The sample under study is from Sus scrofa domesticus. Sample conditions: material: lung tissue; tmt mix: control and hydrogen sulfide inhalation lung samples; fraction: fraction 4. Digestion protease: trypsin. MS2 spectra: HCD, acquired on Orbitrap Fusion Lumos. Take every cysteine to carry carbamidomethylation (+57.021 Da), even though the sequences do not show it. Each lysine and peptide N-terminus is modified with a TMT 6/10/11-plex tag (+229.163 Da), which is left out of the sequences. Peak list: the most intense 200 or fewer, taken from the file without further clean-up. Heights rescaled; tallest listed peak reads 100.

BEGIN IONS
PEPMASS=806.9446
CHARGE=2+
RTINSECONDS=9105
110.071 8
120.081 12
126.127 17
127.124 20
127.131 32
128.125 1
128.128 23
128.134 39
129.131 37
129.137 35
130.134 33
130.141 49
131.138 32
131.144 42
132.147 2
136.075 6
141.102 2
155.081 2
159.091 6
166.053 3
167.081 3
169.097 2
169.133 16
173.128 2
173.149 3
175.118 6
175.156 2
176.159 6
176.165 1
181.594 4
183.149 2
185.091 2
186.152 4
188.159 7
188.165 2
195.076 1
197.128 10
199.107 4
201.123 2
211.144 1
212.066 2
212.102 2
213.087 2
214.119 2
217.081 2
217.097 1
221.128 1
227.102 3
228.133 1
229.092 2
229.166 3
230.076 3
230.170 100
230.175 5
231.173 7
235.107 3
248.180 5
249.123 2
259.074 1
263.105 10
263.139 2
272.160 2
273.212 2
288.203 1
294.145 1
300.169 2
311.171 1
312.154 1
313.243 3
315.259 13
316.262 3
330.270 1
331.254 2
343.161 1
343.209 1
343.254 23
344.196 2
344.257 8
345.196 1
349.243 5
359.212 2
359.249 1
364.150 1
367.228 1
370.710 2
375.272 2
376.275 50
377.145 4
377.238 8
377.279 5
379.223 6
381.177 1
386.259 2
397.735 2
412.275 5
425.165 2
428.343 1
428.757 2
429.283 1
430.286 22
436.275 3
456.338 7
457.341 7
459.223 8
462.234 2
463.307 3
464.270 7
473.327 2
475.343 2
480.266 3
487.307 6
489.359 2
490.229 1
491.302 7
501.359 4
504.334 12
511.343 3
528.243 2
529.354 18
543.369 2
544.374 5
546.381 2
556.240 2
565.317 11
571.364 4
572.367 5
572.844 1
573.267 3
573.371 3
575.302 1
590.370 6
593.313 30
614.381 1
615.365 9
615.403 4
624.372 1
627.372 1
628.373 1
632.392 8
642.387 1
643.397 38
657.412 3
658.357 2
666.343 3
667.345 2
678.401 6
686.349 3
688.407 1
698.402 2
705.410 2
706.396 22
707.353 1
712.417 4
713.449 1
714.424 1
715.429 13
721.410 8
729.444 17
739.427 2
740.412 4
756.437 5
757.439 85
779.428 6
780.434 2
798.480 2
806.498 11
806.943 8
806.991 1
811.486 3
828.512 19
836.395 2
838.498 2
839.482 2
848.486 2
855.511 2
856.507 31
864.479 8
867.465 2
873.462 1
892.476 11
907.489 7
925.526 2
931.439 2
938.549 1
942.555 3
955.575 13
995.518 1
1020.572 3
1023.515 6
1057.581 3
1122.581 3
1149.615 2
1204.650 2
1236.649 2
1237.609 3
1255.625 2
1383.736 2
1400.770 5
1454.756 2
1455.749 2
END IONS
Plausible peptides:
1) FSELWMVDK, almost certain, 99%
Mods: only the fixed ones
Calculated monoisotopic mass: 1611.8736 Da
Precursor error: +0.6 ppm
Backbone bonds with an ion: 8 of 8
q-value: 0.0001
Observed mass: 1611.875 Da
Stretches of unproven order: none
Peak assignments: 120.081 imm F, 126.127 tag reporter, 127.124 tag reporter, 127.131 tag reporter, 128.125 tag reporter, 128.128 tag reporter, 128.134 tag reporter, 129.131 tag reporter, 129.137 tag reporter, 130.134 tag reporter, 130.141 tag reporter, 131.138 tag reporter, 131.144 tag reporter, 132.147 tag reporter+i, 159.091 imm W, 230.170 whole tag, 231.173 whole tag+i, 349.243 a1, 359.249 y1-NH3, 376.275 y1, 377.238 b1, 377.279 y1+i, 436.275 a2, 464.270 b2, 491.302 y2, 565.317 a3, 590.370 y3, 593.313 b3, 678.401 a4, 706.396 b4, 721.410 y4, 806.943 parent²⁺, 864.479 a5, 892.476 b5, 907.489 y5, 995.518 a6, 1020.572 y6, 1023.515 b6, 1122.581 b7, 1149.615 y7, 1236.649 y8, 1237.609 b8
Further peaks fit a co-eluting peptide: ISVNNVVPVFDNLM[Oxidation]QQK, charge 3, m/z 807.12; its peaks: 430.286 b2, 504.334 y2, 529.354 b3, 632.392 y3, 643.397 b4, 757.439 b5, 779.428 y4, 856.507 b6, 955.575 b7